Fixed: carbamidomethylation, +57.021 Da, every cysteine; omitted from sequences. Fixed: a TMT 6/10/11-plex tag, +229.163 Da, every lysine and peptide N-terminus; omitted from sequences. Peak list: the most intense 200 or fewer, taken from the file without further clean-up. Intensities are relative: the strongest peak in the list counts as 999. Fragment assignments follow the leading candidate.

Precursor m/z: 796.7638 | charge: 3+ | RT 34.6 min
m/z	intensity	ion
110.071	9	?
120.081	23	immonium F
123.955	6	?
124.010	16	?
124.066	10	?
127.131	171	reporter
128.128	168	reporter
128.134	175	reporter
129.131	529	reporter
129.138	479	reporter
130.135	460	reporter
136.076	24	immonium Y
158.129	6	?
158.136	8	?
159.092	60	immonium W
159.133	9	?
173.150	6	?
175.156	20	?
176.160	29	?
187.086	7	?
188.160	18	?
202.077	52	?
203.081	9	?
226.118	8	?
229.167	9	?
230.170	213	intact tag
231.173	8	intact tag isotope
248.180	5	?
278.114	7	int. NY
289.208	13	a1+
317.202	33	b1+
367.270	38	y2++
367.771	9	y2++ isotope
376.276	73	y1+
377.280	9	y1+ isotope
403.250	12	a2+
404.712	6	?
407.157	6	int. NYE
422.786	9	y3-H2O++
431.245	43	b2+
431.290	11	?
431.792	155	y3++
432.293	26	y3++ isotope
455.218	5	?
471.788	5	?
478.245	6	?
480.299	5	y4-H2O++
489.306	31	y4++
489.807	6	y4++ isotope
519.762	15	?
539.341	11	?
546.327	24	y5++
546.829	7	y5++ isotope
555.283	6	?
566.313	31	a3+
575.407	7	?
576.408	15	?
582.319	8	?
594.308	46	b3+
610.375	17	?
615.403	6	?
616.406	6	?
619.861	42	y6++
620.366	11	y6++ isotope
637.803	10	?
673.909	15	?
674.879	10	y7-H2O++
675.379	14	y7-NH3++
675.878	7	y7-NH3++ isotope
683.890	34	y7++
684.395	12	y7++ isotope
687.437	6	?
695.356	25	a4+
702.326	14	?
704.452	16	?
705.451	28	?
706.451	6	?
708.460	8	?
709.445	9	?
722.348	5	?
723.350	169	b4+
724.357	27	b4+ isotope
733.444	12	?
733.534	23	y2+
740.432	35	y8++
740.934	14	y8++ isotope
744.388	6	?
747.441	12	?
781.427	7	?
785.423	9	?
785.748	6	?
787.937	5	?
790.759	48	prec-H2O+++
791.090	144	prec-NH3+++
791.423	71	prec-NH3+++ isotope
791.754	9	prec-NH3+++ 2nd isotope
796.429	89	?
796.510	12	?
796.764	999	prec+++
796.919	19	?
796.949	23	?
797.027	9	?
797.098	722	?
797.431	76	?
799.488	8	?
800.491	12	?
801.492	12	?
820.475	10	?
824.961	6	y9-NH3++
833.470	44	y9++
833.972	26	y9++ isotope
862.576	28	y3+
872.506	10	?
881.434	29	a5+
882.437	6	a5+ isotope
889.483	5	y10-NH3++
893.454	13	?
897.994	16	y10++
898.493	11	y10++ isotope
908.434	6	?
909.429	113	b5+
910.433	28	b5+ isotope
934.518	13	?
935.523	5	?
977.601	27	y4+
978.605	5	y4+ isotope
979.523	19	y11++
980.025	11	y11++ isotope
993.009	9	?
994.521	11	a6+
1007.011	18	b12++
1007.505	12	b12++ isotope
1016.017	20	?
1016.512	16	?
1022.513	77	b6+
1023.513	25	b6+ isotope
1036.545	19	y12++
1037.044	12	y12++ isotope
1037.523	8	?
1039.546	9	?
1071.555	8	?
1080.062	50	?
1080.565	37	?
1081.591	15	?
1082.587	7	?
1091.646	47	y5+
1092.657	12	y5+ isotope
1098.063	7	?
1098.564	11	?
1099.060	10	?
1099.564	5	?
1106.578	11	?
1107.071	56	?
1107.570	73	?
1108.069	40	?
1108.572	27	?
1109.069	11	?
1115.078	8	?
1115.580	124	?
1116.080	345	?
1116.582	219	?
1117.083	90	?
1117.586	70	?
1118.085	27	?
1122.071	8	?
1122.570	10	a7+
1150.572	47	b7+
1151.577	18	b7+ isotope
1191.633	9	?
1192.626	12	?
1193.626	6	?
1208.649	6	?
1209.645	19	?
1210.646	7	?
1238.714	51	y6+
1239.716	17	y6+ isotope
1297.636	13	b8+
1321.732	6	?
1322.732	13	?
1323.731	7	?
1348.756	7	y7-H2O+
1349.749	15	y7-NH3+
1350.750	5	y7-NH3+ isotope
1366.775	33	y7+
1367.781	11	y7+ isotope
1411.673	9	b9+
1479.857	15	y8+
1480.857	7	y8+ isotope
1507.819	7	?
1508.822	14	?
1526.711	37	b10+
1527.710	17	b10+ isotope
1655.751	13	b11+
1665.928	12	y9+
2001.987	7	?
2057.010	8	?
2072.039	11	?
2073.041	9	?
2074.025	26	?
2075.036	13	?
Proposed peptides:
  SNYEWLQFNDEKK (prob. 99%)
Mods: only the fixed ones
Formula: C101[13C]12H169N22[15N]3O31
Calculated mass: 2387.2730 Da
Precursor error: -1.4 ppm
Intensity explained: 64%
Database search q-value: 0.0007
Protein match: Small ribosomal subunit protein uS4 (rpsD, A0A411DNE1)
Residues: 162-174
Observed mass: 2387.270 Da
Order not shown by the fragments: none

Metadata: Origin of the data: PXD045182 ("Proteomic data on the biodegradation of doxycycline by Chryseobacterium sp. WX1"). The sample comes from Chryseobacterium sp. P567. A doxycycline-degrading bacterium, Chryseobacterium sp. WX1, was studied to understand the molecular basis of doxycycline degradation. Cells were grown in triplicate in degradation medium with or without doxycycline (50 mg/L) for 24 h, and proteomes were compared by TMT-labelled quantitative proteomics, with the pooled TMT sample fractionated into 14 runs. Recorded for this sample: strain: WX1; material: cells; time: 24 h; medium: doxycycline degradation medium. Proteins were cut into peptides with trypsin. Spectra were acquired by HCD fragmentation; the instrument was Orbitrap Exploris 480.